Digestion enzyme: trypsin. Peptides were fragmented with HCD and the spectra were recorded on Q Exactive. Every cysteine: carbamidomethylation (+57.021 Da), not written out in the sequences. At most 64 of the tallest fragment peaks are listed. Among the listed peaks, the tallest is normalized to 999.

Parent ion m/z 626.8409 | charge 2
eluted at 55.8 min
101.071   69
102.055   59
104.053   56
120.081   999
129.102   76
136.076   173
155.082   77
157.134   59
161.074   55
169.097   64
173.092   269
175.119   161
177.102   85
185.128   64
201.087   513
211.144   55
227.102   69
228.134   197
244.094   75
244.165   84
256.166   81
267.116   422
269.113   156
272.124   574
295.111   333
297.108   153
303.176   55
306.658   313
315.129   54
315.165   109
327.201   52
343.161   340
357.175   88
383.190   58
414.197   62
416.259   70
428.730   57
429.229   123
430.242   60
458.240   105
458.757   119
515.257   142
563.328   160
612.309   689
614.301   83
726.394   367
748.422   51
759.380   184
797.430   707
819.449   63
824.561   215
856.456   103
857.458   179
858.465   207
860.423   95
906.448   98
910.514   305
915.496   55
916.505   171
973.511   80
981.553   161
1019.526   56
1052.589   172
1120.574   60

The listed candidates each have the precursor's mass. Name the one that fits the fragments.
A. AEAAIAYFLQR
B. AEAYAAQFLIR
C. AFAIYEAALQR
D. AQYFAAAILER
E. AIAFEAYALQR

Answer: A, AEAAIAYFLQR. Count the b and y ions that match: 12 for A, 5 for B, 3 for C, 1 for D and 5 for E.

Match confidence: high
Matched peaks:
101.07 → imm Q
102.06 → imm E
120.08 → imm F
136.08 → imm Y
157.13 → internal AI-CO
173.09 → a2
175.12 → y1
185.13 → internal AI
201.09 → b2
256.17 → internal AAI
272.12 → b3
303.18 → y2
315.17 → a4
327.20 → internal AAIA
343.16 → b4
416.26 → y3
563.33 → y4
726.39 → y5
797.43 → y6
910.51 → y7
981.55 → y8
1052.59 → y9